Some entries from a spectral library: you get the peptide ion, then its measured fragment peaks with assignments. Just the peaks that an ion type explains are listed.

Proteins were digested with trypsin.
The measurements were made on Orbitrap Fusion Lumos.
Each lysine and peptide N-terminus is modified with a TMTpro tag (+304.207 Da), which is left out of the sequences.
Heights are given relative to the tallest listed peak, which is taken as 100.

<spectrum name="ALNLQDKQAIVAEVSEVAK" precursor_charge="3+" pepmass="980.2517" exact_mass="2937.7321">
<mz_values>305.216 348.258 376.252 451.321 489.337 522.358 603.379 621.428 696.430 716.463 750.471 760.459 795.978 837.501 844.013 844.527 852.519 902.053 936.566 937.573 959.548 974.579 1002.093 1051.633 1065.612 1095.140 1136.648 1150.662 1151.166 1159.662 1209.207 1209.706 1235.715 1348.805 1419.847 1590.955</mz_values>
<intensity_values>13 9 33 56 20 66 18 37 19 12 17 53 79 62 7 17 100 52 22 44 39 23 54 22 24 10 45 7 16 12 6 12 36 9 12 6</intensity_values>
<ann>"whole tag" "a1" "b1" "y1" "b2" "y2" "b3" "y3" "b7^2+" "b4" "y4" "b8^2+" "b9^2+" "y5" "b10-17^2+" "b5" "b10^2+" "b11^2+" "y6" "b12^2+" "b6" "precursor-17^3+" "b13^2+" "b14^2+" "y7" "b15^2+" "y8" "b16-18^2+" "b16-18^2+ isotope" "b16^2+" "b17^2+" "b17^2+ isotope" "y9" "y10" "y11" "b9"</ann>
</spectrum>
ID confidence: confident, 99%

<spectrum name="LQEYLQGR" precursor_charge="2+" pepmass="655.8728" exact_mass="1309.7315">
<mz_values>215.114 232.140 305.214 343.172 360.198 390.303 418.298 421.171 473.282 534.255 546.357 636.345 646.865 647.357 675.399 765.388 810.469 838.462 875.436 876.423 893.442 923.553 951.546</mz_values>
<intensity_values>9 11 23 14 18 27 46 13 14 12 26 84 10 8 100 24 18 86 8 11 57 7 43</intensity_values>
<ann>"y2-17" "y2" "whole tag" "y3-17" "y3" "a1" "b1" "internal-QEY" "y4" "internal-QEYL" "b2" "y5" "precursor-18^2+" "precursor-17^2+" "b3" "y6" "a4" "b4" "y7-18" "y7-17" "y7" "a5" "b5"</ann>
</spectrum>
ID confidence: confident, 99%

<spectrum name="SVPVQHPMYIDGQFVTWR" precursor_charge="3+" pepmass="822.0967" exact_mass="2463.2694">
<mz_values>110.071 201.106 229.100 235.118 305.213 325.186 361.196 392.162 392.246 462.245 463.317 473.302 476.780 491.314 525.305 590.825 659.441 687.436 708.377 756.865 787.499 815.493 816.391 893.461 924.552 952.556 987.488 1008.487 1121.571 1284.635 1415.670 1512.727 1649.791</mz_values>
<intensity_values>42 9 13 5 4 14 4 11 10 10 5 5 17 60 7 8 10 34 7 7 8 58 15 62 5 9 7 33 25 37 21 100 10</intensity_values>
<ann>"immonium H" "internal-PM-28" "internal-PM" "internal-HP" "whole tag" "internal-PVQ" "y2" "internal-PMY" "b1" "y3" "a2" "b2-18" "b6^2+" "b2" "b7^2+" "b8^2+" "a4" "b4" "y5" "y12^2+" "a5" "b5" "y13-18^2+" "y7" "a6" "b6" "y16^2+" "y8" "y9" "y10" "y11" "y12" "y13"</ann>
</spectrum>
ID confidence: confident, 99%

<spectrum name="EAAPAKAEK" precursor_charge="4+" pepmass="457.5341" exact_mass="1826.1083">
<mz_values>141.102 169.097 201.087 281.679 305.214 417.935 434.257 451.320 477.299 504.348 505.294 542.354 548.337 576.330 577.873 580.364 588.864 601.399 624.387 626.398 633.390 651.399 801.481</mz_values>
<intensity_values>13 11 3 3 35 10 44 46 9 10 100 27 13 100 21 27 8 9 4 22 4 29 2</intensity_values>
<ann>"internal-AP-28" "internal-AP" "internal-AE" "y2-18^2+" "whole tag" "y6^3+" "b1" "y1" "a2" "internal-AK" "b2" "y4^2+" "a3" "b3" "y5^2+" "y2" "b6^2+" "internal-PAK" "b7^2+" "y6^2+" "y3-18" "y3" "internal-PAKAE"</ann>
</spectrum>
ID confidence: confident, 99%

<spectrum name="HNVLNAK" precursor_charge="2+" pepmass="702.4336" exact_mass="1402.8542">
<mz_values>305.215 414.278 442.273 451.320 522.357 528.320 556.316 619.374 627.390 636.401 655.385 693.433 693.921 740.473 749.484 768.470 848.554 865.482 882.512 925.556 945.565 953.549 962.595</mz_values>
<intensity_values>34 44 84 61 51 12 87 7 41 88 100 18 56 10 89 68 34 5 60 4 10 42 65</intensity_values>
<ann>"whole tag" "a1" "b1" "y1" "y2" "a2" "b2" "y3-17" "a3" "y3" "b3" "precursor-18^2+" "precursor-17^2+" "a4" "y4" "b4" "y5" "b5-17" "b5" "a6" "y6-17" "b6" "y6"</ann>
</spectrum>
ID confidence: confident, 99%

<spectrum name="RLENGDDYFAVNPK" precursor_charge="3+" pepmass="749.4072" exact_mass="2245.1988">
<mz_values>120.080 136.075 214.118 274.690 305.214 451.320 495.270 544.273 548.373 552.783 634.315 645.390 662.416 707.849 743.367 743.869 761.484 792.901 793.402 832.520 849.921 850.421 989.534 1087.532 1104.560 1250.599 1267.624 1386.693 1414.689 1457.732 1485.728 1486.731 1556.804 1584.797 1698.839 1699.840</mz_values>
<intensity_values>11 3 2 20 5 29 18 3 100 74 41 5 23 55 59 61 8 9 11 6 7 13 7 4 20 2 11 4 4 7 9 9 6 4 4 7</intensity_values>
<ann>"immonium F" "immonium Y" "internal-VN" "y2^2+" "whole tag" "y1" "b6^2+" "b7-17^2+" "y2" "b7^2+" "b8^2+" "y3-17" "y3" "b9^2+" "b10^2+" "b10^2+ isotope" "y4" "b11^2+" "b11^2+ isotope" "y5" "b12^2+" "b12^2+ isotope" "b6" "b7-17" "b7" "b8-17" "b8" "a9" "b9" "a10" "b10" "b10 isotope" "a11" "b11" "b12" "b12 isotope"</ann>
</spectrum>
ID confidence: confident, 99%